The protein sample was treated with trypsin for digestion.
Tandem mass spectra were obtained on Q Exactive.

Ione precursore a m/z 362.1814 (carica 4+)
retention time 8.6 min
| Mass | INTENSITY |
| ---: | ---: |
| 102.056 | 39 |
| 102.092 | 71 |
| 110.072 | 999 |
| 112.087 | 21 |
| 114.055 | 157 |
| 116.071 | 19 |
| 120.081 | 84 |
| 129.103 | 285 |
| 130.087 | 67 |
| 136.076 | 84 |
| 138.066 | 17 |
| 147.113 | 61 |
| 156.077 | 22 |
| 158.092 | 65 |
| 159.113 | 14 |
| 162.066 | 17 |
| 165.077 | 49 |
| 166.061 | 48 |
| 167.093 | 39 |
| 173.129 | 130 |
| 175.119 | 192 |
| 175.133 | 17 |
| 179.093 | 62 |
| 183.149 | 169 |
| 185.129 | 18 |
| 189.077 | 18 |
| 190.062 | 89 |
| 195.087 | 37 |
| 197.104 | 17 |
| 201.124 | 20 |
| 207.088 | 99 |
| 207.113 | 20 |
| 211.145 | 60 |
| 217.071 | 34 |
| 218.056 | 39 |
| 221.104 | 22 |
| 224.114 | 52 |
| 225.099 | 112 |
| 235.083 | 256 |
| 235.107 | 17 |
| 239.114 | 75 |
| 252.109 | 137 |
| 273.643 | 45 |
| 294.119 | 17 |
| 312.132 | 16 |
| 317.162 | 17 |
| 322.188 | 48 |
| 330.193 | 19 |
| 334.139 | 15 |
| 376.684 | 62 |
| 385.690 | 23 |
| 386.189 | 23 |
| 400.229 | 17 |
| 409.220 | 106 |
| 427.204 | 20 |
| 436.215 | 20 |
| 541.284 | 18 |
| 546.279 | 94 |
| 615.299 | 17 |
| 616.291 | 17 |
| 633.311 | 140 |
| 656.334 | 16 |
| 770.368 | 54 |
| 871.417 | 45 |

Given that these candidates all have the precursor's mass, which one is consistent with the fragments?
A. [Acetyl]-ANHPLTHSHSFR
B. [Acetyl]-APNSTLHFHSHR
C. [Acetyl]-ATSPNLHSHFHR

A
Matched fragment ions of the b and y series: 13 for A, 2 for B and 2 for C.

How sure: 0.99
Annotated peaks: 110.072 -> Imm-H; 112.087 -> Imm-R-17; 114.055 -> b1; 120.081 -> Imm-F; 158.092 -> y1-17; 175.119 -> y1; 183.149 -> int PL-28; 197.104 -> int HS-28; 207.088 -> int HS-18; 207.113 -> int SF-28; 211.145 -> int PL; 221.104 -> int TH-18; 224.114 -> int NH-28; 225.099 -> int HS; 235.107 -> int SF; 239.114 -> int TH; 252.109 -> int NH; 273.643 -> y4^2+; 294.119 -> int SHS-18; 312.132 -> int SHS; 317.162 -> y5^2+; 322.188 -> y2; 376.684 -> y6-18^2+; 385.690 -> y6^2+; 386.189 -> y6^2+ isotope; 409.220 -> y3; 427.204 -> y7-18^2+; 436.215 -> y7^2+; 541.284 -> y9^2+; 546.279 -> y4; 615.299 -> y5-18; 616.291 -> y5-17; 633.311 -> y5; 770.368 -> y6; 871.417 -> y7